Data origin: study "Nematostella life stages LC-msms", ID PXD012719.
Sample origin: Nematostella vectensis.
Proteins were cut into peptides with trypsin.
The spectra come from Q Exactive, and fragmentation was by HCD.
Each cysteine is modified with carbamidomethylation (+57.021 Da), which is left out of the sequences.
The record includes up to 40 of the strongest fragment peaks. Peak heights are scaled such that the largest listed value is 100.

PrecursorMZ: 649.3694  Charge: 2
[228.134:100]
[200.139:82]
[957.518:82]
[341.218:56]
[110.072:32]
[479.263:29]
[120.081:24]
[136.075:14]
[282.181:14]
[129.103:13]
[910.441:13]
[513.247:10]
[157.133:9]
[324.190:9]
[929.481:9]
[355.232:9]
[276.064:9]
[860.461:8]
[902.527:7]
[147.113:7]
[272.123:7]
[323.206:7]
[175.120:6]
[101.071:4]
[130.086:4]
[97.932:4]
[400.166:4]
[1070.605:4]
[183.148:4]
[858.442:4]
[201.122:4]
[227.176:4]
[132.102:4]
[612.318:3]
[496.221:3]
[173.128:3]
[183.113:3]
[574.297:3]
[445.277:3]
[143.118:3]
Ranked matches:
#1 NLIPGMNLVQAK (0.90)
Modifications: none
Elemental formula: C57H100N16O16S
Theoretical neutral mass: 1296.7224 Da
Mass error: +1.4 ppm
Bond coverage: 5 of 11
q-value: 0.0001
Protein match: Large ribosomal subunit protein bL12m (NEMVEDRAFT_v1g123898, A7SMP9)
Protein's organism: Nematostella vectensis
Observed mass: 1296.724 Da
Identified fragments: 101.071 = Imm-Q | 129.103 = y1-H2O | 130.086 = y1-NH3 | 147.113 = y1 | 200.139 = a2 | 201.122 = y2-NH3 | 227.176 = int. LI | 228.134 = b2 | 323.206 = b3-H2O | 324.190 = b3-NH3 | 341.218 = b3 | 400.166 = int. PGMN | 445.277 = y4 | 479.263 = y9²⁺ | 513.247 = int. PGMNL | 612.318 = int. PGMNLV | 860.461 = y8 | 957.518 = y9 | 1070.605 = y10